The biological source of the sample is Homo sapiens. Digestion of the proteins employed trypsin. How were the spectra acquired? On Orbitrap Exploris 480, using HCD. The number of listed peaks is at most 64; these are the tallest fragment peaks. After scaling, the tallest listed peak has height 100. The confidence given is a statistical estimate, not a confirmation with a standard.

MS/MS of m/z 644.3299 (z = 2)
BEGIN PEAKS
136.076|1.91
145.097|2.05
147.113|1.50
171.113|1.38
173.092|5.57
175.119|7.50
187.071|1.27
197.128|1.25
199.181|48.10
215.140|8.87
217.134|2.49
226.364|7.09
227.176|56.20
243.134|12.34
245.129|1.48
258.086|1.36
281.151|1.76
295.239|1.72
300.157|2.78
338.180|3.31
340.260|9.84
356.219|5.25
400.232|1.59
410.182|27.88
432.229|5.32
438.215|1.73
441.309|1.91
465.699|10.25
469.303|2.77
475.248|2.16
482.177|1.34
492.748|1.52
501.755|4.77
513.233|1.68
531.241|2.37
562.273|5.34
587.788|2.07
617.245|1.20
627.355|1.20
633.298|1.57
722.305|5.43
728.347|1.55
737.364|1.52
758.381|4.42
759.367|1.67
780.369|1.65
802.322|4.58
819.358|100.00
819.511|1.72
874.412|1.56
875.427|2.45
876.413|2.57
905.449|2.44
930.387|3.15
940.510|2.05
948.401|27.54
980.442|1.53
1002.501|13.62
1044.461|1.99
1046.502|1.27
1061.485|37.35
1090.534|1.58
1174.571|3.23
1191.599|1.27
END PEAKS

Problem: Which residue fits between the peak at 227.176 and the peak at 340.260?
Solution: Difference 113.084, in line with leucine or isoleucine (L/I) (residue mass 113.084).

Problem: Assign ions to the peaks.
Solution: 175.119 (y1 +R); 338.180 (y2 +Y); 562.273 (y4 +SH); 722.305 (y5 +C[Carbamidomethyl]); 819.358 (y6 +P); 410.182 (y6²⁺); 948.401 (y7 +E); 1061.485 (y8 +L); 531.241 (y8²⁺); 1174.571 (y9 +L); 587.788 (y9²⁺); 227.176 (b2 +LL); 340.260 (b3 +L); 469.303 (b4 +E); 930.387 (y7-H2O); 465.699 (y7-H2O²⁺); 1044.461 (y8-NH3); 199.181 (a2); 441.309 (a4); 215.140 (LE-CO internal); 243.134 (LE internal); 356.219 (LLE internal); 136.076 (imm Y)

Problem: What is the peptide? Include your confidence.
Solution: LLLEPC[Carbamidomethyl]SHYR (99%)

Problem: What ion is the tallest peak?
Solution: m/z 819.358 is due to y6, that is, the last 6 residues (PCSHYR), charge 1+.

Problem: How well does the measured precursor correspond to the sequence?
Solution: The calculated value is m/z 644.3293, and the resulting error is +0.9 ppm.

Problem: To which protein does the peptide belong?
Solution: Myosin-14 (MYH14, Q7Z406), residues 319 to 328.

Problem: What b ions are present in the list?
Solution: b2, b3 and b4.